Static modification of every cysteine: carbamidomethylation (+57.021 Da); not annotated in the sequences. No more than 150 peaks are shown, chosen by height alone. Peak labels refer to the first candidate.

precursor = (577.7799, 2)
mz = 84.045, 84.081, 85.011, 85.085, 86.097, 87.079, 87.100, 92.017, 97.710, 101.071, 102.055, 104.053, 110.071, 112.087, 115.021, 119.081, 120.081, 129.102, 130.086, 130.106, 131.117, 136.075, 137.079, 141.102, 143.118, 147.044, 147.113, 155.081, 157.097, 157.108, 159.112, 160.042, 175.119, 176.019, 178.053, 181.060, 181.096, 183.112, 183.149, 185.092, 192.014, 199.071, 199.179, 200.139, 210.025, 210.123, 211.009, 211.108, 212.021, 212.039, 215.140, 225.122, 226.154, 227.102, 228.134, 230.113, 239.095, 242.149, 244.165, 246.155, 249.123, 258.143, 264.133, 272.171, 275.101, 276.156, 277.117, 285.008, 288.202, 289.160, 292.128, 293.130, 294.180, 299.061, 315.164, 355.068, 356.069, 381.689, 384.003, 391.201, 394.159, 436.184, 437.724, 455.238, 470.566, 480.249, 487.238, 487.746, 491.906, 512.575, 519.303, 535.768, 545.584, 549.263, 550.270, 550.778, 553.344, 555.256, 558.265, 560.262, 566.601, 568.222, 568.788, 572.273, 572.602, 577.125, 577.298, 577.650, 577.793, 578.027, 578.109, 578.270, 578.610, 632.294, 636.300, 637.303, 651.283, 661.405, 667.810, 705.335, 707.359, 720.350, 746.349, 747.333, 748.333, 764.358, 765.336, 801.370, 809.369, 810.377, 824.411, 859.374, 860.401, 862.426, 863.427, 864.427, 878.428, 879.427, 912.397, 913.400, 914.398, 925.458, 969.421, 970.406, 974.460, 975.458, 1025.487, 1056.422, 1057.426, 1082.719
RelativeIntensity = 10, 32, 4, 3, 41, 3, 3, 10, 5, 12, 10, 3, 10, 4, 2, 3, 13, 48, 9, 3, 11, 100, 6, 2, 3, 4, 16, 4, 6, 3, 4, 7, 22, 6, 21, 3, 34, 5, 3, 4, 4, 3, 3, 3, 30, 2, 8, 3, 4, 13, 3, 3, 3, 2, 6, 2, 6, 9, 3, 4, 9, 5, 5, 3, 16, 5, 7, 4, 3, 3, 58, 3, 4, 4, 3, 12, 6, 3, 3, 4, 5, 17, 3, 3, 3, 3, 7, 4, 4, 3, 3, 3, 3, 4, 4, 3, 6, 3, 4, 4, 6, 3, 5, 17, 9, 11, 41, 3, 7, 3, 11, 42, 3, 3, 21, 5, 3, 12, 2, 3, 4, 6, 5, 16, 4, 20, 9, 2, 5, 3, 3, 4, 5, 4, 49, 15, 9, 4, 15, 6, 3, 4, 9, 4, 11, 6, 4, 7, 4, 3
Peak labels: 136.08 imm. Y | 292.13 b2 | 863.43 y7 | 129.10 y1-H2O | 86.10 imm. L/I | 84.08 imm. K-NH3 | 636.30 y5 | 764.36 y6 | 436.18 y3 | 147.11 y1 | 275.10 b2-NH3 | 747.33 y6-NH3 | 864.43 y7+i | 101.07 imm. Q | 974.46 y8-NH3 | 102.06 imm. E | 84.05 imm. E-H2O | 130.09 y1-NH3 | 487.24 y8-H2O²⁺ | 228.13 int(QV) | 975.46 y8-NH3+i | 137.08 imm. Y+i | 637.30 y5+i | 264.13 a2 | 258.14 y2-H2O | 276.16 y2 | 746.35 y6-H2O | 549.26 y4 | 487.75 y8-H2O²⁺+i | 391.20 b3 | 748.33 y6-NH3+i | 87.10 imm. L/I+i | 130.11 y1-H2O+i | 315.16 int(VQS) | 200.14 int(QV-CO) | 293.13 b2+i | 85.09 imm. K-NH3+i
Hits:
* YQVQSICEK (firm)
PTMs: only the fixed ones
Elemental formula: C49H79N13O17S
Calculated mass: 1153.5438 Da
Error: +1.3 ppm
Bonds covered: 7 of 8
Organism: Mus musculus
Measured neutral mass: 1153.545 Da

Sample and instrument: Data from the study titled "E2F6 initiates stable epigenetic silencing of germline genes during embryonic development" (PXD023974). The sample material stems from Mus musculus. Conditions of this sample: strain: E14TG2a embryonic stem cells; material: nuclear extract; genotype: control (no tagged E2F6); treatment: anti-HA immunoprecipitation. Instrument = Q Exactive Plus.